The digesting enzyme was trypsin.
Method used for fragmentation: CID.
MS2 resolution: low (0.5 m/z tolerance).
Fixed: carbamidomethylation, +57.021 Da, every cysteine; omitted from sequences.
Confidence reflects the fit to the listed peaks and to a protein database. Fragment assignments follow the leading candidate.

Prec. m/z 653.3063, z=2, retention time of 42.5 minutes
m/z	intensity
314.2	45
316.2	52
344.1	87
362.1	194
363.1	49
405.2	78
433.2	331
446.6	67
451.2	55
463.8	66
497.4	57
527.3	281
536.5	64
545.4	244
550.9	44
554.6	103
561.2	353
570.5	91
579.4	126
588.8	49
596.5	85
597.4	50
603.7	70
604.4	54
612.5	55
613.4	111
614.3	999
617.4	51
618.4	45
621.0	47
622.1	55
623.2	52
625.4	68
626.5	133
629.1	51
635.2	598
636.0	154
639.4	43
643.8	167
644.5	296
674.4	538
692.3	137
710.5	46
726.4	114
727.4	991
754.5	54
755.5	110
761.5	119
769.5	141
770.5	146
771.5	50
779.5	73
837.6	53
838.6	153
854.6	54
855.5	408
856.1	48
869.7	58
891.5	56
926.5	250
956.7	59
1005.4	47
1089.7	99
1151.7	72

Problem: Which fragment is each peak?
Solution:
* 527.3 = y4
* 614.3 = y5 +S
* 727.4 = y6 +L
* 855.5 = y7 +Q
* 926.5 = y8 +A
* 463.8 = y8 2+
* 1089.7 = y9 +Y
* 545.4 = y9 2+
* 451.2 = b4
* 579.4 = b5 +Q
* 692.3 = b6 +L
* 779.5 = b7 +S
* 710.5 = y6-NH3
* 362.1 = b3-H2O
* 433.2 = b4-H2O
* 561.2 = b5-H2O
* 674.4 = b6-H2O
* 761.5 = b7-H2O
* 1005.4 = b9-H2O
* 644.5 = p-H2O 2+

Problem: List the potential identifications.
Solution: ESYAQLSDEQK[+8.0142]
How sure: 99%